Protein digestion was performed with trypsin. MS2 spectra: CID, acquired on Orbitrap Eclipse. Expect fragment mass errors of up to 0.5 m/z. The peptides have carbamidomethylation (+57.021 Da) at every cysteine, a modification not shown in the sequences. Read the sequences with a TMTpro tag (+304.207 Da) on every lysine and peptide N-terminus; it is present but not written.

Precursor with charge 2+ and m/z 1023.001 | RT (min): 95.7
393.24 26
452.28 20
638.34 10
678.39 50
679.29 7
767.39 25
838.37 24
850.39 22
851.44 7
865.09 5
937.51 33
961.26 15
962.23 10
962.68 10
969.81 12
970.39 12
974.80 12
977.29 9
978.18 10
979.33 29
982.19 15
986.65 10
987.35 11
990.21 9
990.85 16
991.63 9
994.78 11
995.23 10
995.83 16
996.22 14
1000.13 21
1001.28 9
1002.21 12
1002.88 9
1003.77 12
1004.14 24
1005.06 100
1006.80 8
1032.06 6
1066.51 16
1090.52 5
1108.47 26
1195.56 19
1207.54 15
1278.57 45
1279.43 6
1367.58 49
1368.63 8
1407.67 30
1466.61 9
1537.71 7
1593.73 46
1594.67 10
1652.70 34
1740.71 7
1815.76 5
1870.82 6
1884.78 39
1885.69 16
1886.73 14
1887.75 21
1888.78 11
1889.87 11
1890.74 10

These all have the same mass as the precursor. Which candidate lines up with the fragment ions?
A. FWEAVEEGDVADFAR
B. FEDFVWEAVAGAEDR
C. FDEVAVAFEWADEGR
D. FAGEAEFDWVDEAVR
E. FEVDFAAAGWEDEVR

FWEAVEEGDVADFAR, labeled A. The matched b and y ions number 21 for A, 3 for B, 3 for C, 3 for D and 5 for E.

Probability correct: 99%
Assignments:
- 678.39: y6
- 1367.58: b9
- 1593.73: y14
- 1278.57: y12
- 1652.70: b12
- 937.51: b5
- 1407.67: y13
- 979.33: y9
- 393.24: y3
- 1108.47: y10
- 767.39: b3
- 838.37: b4
- 850.39: y8
- 452.28: b1
- 1195.56: b7
- 1066.51: b6
- 1207.54: y11
- 1594.67: y14 isotope
- 638.34: b2
- 1466.61: b10
- 1368.63: b9 isotope
- 1537.71: b11
- 679.29: y6 isotope
- 851.44: y8 isotope
- 1870.82: b14
- 1279.43: y12 isotope
- 1090.52: y10-H2O